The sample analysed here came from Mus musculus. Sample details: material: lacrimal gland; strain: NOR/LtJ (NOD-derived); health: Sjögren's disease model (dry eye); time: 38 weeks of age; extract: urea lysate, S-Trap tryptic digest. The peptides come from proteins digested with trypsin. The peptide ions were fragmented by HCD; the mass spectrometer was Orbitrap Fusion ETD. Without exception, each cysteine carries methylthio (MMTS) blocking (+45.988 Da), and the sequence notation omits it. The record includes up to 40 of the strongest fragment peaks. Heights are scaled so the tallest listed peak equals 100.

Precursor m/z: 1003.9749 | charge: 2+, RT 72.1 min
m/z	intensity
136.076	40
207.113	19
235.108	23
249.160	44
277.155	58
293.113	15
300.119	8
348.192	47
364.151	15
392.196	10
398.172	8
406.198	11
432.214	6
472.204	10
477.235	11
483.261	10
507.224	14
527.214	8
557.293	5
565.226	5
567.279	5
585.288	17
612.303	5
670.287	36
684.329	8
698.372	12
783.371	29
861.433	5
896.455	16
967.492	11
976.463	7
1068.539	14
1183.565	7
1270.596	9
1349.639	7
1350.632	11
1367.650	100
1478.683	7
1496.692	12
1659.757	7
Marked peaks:
392.20	y3
507.22	y4
670.29	y5
783.37	y6
896.46	y7
967.49	y8
1068.54	y9
1183.57	y10
1270.60	y11
1367.65	y12
684.33	y12^2+
1496.69	y13
1659.76	y14
277.16	b2
348.19	b3
1349.64	y12-H2O
1350.63	y12-NH3
1478.68	y13-H2O
249.16	a2
207.11	internal YA-CO
235.11	internal YA
293.11	internal YE
300.12	internal PSD
364.15	internal AYE
398.17	internal YAY
472.20	internal PSDTA
527.21	internal YAYE
585.29	internal PSDTAL
136.08	imm. Y
Sequence: LYAYEPSDTALLYDNMK
Certainty: 99%
Close rivals: -
Modifications: none
Calculated monoisotopic mass: 2005.9343 Da
Precursor mass error: +0.5 ppm
Matched intensity: 88%
From protein: Anterior gradient protein 2 homolog (Agr2, O88312)
Location: 149-165
Organism: Mus musculus
Precursor neutral mass: 2005.935 Da